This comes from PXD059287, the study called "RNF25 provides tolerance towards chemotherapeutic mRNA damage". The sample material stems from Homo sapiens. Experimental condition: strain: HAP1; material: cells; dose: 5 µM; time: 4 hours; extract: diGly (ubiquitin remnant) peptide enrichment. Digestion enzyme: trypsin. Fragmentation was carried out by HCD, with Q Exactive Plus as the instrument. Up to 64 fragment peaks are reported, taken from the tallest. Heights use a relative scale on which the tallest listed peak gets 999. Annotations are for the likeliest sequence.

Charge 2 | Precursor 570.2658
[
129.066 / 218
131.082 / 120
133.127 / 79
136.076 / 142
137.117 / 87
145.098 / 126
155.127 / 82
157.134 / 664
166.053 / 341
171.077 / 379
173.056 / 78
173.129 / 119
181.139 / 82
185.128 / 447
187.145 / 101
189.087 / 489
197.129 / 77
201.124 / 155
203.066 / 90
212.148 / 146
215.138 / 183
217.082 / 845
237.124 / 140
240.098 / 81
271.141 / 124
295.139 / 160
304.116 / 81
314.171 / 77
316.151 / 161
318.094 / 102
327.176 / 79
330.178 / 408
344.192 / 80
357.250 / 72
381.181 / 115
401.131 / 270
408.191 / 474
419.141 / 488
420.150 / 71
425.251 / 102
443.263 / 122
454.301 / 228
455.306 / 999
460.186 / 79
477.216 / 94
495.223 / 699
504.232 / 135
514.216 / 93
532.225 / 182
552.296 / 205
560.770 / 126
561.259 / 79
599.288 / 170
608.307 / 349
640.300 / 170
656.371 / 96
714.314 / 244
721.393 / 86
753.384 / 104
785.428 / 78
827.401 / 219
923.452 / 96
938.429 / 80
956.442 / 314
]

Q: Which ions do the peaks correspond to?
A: y1 = 166.053, y2 = 408.191, y3 = 495.223, y4 = 608.307, y5 = 721.393, y7 = 923.452, b2 = 217.082, b3 = 304.116, b4 = 419.141, b5 = 532.225, y2-CH4SO = 344.192, y3-H2O = 477.216, b4-H2O = 401.131, b5-H2O = 514.216, a2 = 189.087, a5 = 504.232, precursor-H2O 2+ = 561.259, int(SDI) = 316.151, int(DSD) = 318.094, int(ISK(+114.04)-H2O) = 425.251, int(ISK(+114.04)) = 443.263

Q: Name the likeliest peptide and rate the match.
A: TDSDIISK(+114.04)M(+15.99)
Confidence: 0.99

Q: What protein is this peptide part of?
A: U2 small nuclear ribonucleoprotein B'' (SNRPB2, P08579), residues 86 to 94.

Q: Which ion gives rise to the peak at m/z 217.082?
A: Peak m/z 217.082 -> b2: the first 2 residues (TD), charge 1+.

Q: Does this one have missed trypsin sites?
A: There are none.